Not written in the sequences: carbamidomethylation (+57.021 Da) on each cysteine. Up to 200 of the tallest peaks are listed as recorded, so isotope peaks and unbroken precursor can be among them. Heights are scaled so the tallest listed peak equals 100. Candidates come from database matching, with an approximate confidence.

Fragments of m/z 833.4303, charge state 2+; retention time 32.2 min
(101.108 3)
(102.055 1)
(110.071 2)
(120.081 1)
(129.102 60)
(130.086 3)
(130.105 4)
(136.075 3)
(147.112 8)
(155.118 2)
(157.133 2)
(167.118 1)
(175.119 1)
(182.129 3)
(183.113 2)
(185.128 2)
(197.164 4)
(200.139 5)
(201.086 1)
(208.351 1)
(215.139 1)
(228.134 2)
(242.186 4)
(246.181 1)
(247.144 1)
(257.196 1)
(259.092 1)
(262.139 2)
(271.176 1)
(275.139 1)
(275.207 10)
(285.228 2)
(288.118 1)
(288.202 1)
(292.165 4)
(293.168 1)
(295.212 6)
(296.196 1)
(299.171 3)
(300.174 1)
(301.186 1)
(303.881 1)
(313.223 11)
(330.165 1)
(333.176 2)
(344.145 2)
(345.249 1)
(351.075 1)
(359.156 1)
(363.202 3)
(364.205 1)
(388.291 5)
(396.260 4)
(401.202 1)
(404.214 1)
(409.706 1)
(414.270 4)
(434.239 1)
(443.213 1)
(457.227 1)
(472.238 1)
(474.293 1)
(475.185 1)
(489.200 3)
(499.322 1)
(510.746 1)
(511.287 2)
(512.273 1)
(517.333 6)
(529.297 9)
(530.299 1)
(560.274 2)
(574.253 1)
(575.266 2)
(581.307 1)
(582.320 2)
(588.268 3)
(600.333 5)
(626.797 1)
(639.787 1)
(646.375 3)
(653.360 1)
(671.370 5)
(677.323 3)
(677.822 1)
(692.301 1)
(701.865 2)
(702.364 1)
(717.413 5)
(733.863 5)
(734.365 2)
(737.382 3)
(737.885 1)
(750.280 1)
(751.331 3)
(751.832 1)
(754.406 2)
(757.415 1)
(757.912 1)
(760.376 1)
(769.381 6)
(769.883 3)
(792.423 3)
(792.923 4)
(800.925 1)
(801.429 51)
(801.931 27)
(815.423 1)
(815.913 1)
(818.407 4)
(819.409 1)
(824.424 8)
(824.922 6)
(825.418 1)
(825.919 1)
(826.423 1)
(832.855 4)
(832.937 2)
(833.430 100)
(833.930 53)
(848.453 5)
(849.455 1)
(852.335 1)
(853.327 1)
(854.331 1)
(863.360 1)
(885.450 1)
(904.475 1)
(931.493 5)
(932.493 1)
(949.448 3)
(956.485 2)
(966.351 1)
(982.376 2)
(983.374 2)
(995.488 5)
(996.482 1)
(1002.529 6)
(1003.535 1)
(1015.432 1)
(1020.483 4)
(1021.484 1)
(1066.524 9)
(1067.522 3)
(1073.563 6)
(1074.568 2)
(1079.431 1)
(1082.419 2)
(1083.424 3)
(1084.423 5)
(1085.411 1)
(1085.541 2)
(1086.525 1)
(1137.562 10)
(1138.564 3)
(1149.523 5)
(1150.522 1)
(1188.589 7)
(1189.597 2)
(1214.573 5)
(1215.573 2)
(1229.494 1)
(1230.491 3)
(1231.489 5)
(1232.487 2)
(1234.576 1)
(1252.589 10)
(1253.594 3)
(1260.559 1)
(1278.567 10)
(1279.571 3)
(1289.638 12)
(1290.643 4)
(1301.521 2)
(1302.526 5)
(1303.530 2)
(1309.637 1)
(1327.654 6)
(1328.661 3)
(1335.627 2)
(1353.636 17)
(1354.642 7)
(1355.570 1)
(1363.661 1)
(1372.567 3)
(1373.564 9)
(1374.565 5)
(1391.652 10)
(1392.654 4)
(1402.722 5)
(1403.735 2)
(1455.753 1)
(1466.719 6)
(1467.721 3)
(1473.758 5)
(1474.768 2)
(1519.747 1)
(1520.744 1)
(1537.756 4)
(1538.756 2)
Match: KAITDAAM(ox)MAEELKK
Posterior probability: 0.99
Could also be: none found
Mods: oxidation on M8
Chemical formula: C70H124N18O24S2
Calculated mass: 1664.8477 Da
Precursor error: -1.0 ppm
Matched intensity: 83%
Order not fixed by the main ion series: none
What each peak is: {"833.430": "parent 2+", "129.102": "y1-H2O", "833.930": "parent 2+ 13C", "801.429": "parent-CH4SO 2+", "801.931": "parent-CH4SO 2+ 13C", "1353.636": "y12", "1289.638": "y12-CH4SO", "313.223": "b3", "1391.652": "b13", "1137.562": "y10", "1252.589": "y11", "275.207": "y2", "1278.567": "b12", "529.297": "b5", "1066.524": "y9", "824.424": "parent-H2O 2+", "147.112": "y1", "1188.589": "y11-CH4SO", "1354.642": "y12 13C", "824.922": "parent-H2O 2+ 13C", "1073.563": "y10-CH4SO", "295.212": "b3-H2O", "769.381": "y14 2+", "1002.529": "y9-CH4SO", "1466.719": "y13", "1327.654": "b13-CH4SO", "517.333": "y4", "388.291": "y3", "671.370": "b7", "200.139": "b2", "848.453": "y7", "1473.758": "y14-CH4SO", "995.488": "y8", "733.863": "y13 2+", "931.493": "y8-CH4SO", "600.333": "b6", "1402.722": "y13-CH4SO", "1214.573": "b12-CH4SO", "717.413": "y6", "1149.523": "b11", "396.260": "b4-H2O", "1290.643": "y12-CH4SO 13C", "242.186": "internal-LK", "1537.756": "y14", "414.270": "b4", "1392.654": "b13 13C", "130.105": "y1-H2O 13C", "818.407": "b8", "1020.483": "b10", "130.086": "y1-NH3", "646.375": "y5", "1253.594": "y11 13C", "949.448": "b9", "769.883": "y14 2+ 13C", "1279.571": "b12 13C", "1138.564": "y10 13C", "737.382": "y14-CH4SO 2+", "182.129": "b2-H2O", "1467.721": "y13 13C", "1067.522": "y9 13C", "1328.661": "b13-CH4SO 13C", "101.108": "a1", "677.323": "y12 2+", "701.865": "y13-CH4SO 2+", "734.365": "y13 2+ 13C", "185.128": "internal-AI", "511.287": "b5-H2O", "285.228": "a3", "1189.597": "y11-CH4SO 13C", "560.274": "y10-H2O 2+", "1474.768": "y14-CH4SO 13C", "183.113": "b2-NH3", "1538.756": "y14 13C", "1074.568": "y10-CH4SO 13C", "1403.735": "y13-CH4SO 13C", "754.406": "b8-CH4SO", "956.485": "b10-CH4SO", "582.320": "b6-H2O", "1335.627": "y12-H2O", "157.133": "internal-AI-CO", "575.266": "b11 2+", "1215.573": "b12-CH4SO 13C", "257.196": "y2-H2O", "510.746": "b10 2+", "702.364": "y13-CH4SO 2+ 13C", "1003.535": "y9-CH4SO 13C", "1363.661": "a13", "825.418": "parent-H2O 2+ 13C2", "737.885": "y14-CH4SO 2+ 13C", "296.196": "b3-NH3", "443.213": "internal-AEEL", "359.156": "internal-TDAA", "885.450": "b9-CH4SO", "1519.747": "b14", "639.787": "b12 2+", "825.919": "parent-H2O 2+ 13C3", "102.055": "Imm-E", "996.482": "y8 13C", "1260.559": "b12-H2O", "401.202": "internal-AITD", "201.086": "internal-AE", "259.092": "internal-EE", "215.139": "internal-IT", "1021.484": "b10 13C", "530.299": "b5 13C", "409.706": "b8 2+", "499.322": "y4-H2O", "849.455": "y7 13C", "288.118": "internal-TDA", "677.822": "y12 2+ 13C", "1150.522": "b11 13C", "512.273": "b5-NH3", "819.409": "b8 13C", "330.165": "internal-ITD", "1520.744": "b14 13C", "653.360": "b7-H2O", "1234.576": "y11-H2O", "932.493": "y8-CH4SO 13C", "760.376": "b14 2+", "626.797": "y11 2+", "1455.753": "b14-CH4SO"}
Likely interfering peptide: YKAAFTECCQAADK (2+, m/z 831.87): y2 262.139, b2 292.165, y3 333.176, b3 363.202, y4 404.214, b4 434.239, b5 581.307, y6 692.301, y7 852.335, y9 1082.419, y10 1229.494

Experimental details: The analysed material came from Homo sapiens. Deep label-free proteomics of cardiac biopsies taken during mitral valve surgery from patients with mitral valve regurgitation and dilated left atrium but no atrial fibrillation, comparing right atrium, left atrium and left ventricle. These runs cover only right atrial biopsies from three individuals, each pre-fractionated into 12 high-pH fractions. Sample details: material: right atrium biopsy; clinical group: mitral valve regurgitation; fraction: 12. The digest was prepared with trypsin. The peptide ions were fragmented by HCD; the mass spectrometer was Q Exactive.